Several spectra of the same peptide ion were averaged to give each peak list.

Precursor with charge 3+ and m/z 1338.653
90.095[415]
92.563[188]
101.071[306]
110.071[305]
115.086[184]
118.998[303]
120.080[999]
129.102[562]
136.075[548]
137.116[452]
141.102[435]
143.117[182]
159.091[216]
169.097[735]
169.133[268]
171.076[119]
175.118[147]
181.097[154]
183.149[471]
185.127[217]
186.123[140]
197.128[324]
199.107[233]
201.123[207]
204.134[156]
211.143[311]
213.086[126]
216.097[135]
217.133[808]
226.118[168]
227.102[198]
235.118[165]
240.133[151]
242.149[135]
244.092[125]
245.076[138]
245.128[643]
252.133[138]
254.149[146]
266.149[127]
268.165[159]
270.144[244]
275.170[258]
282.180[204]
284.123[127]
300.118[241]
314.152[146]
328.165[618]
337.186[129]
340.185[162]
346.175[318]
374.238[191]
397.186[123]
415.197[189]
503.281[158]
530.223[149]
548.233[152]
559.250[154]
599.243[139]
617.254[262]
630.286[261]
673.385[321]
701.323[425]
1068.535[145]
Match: SDPFTSPLCEFDNVLLTPHIGGSTQEAQENIGLEVAGK, 0.60
Peak identities:
90.095[415] [?]
92.563[188] [?]
101.071[306] [immonium Q]
110.071[305] [immonium H]
115.086[184] [?]
118.998[303] [?]
120.080[999] [immonium F]
129.102[562] [y1-18]
136.075[548] [?]
137.116[452] [?]
141.102[435] [?]
143.117[182] [?]
159.091[216] [?]
169.097[735] [?]
169.133[268] [?]
171.076[119] [?]
175.118[147] [?]
181.097[154] [?]
183.149[471] [?]
185.127[217] [?]
186.123[140] [y2-18]
197.128[324] [?]
199.107[233] [?]
201.123[207] [?]
204.134[156] [y2]
211.143[311] [?]
213.086[126] [?]
216.097[135] [?]
217.133[808] [?]
226.118[168] [?]
227.102[198] [?]
235.118[165] [?]
240.133[151] [?]
242.149[135] [?]
244.092[125] [?]
245.076[138] [?]
245.128[643] [?]
252.133[138] [?]
254.149[146] [?]
266.149[127] [?]
268.165[159] [?]
270.144[244] [?]
275.170[258] [y3]
282.180[204] [?]
284.123[127] [?]
300.118[241] [b3]
314.152[146] [?]
328.165[618] [?]
337.186[129] [?]
340.185[162] [?]
346.175[318] [?]
374.238[191] [y4]
397.186[123] [?]
415.197[189] [?]
503.281[158] [y5]
530.223[149] [b5-18]
548.233[152] [b5]
559.250[154] [?]
599.243[139] [?]
617.254[262] [b6-18]
630.286[261] [?]
673.385[321] [y7]
701.323[425] [?]
1068.535[145] [?]

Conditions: Organism: Escherichia coli. MS/MS fragmentation: HCD.